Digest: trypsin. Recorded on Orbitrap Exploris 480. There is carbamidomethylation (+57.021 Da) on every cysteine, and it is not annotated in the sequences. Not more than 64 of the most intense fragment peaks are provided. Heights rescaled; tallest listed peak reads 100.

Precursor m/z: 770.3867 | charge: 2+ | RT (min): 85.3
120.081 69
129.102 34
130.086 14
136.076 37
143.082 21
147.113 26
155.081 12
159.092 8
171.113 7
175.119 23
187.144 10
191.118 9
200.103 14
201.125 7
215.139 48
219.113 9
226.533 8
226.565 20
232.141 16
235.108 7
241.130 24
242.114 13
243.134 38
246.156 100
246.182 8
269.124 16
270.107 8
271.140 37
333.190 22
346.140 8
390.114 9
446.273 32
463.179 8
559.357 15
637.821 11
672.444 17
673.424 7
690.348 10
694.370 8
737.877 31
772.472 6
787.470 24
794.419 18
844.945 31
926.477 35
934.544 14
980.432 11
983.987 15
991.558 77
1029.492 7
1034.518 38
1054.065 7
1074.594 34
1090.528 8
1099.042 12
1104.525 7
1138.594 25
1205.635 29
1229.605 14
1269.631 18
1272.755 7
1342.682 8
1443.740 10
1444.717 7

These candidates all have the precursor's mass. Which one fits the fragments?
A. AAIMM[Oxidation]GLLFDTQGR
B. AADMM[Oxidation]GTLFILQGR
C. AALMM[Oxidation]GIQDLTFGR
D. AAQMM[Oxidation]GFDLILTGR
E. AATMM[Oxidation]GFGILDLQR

Answer: D
Ion matches (b and y): 3 for A, 3 for B, 3 for C, 13 for D and 2 for E.

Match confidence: 99%
Annotated peaks: 175.119 (y1), 232.141 (y2), 333.190 (y3), 446.273 (y4), 559.357 (y5), 672.444 (y6), 787.470 (y7), 934.544 (y8), 991.558 (y9), 1138.594 (y10), 1269.631 (y11), 143.082 (b2), 271.140 (b3), 1074.594 (y10-CH4SO), 1205.635 (y11-CH4SO), 690.348 (y12-H2O++), 120.081 (imm(F))